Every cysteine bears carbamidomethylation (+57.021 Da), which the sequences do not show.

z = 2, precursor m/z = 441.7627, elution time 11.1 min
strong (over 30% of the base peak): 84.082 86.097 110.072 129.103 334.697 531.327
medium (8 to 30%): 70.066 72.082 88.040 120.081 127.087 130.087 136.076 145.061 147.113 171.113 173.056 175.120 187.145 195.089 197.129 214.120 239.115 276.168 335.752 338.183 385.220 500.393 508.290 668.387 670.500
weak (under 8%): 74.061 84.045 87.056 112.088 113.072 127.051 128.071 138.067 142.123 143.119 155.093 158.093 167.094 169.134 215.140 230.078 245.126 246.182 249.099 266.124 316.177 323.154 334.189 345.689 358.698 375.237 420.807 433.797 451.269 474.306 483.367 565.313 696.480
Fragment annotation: y1 = 175.120 | y3 = 375.237 | y4 = 474.306 | y5 = 531.327 | y6 = 668.387 | y6(2+) = 334.697 | y7(2+) = 385.220 | b2 = 215.140 | b5 = 508.290 | y1-NH3 = 158.093 | y2-NH3 = 245.126 | b2-H2O = 197.129 | b3-H2O = 334.189 | a2 = 187.145 | int. HG-CO = 167.094 | int. HG = 195.089 | int. TH = 239.115 | immonium V = 72.082 | immonium T = 74.061 | immonium L/I = 86.097 | immonium H = 110.072 | immonium R-NH3 = 112.088
Putative IDs:
- ITHGVLSR - 0.99
Modified residues: none
Elemental formula: C38H67N13O11
Monoisotopic mass: 881.5083 Da
Mass error: +2.9 ppm
Explained intensity: 51%
Protein: Dihydroxy-acid dehydratase (IlvD, Q1Q7H4)
Protein positions: 530-537
Taxon: Kuenenia stuttgartiensis
Observed mass: 881.511 Da

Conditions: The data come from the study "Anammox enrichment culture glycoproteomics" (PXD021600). Species listed for the study: Candidatus Kuenenia stuttgartensis and Candidatus Brocadia sapporoensis. The sample: material: enrichment culture biomass. Proteolytic enzyme: trypsin. MS2 spectra: HCD, acquired on Q Exactive.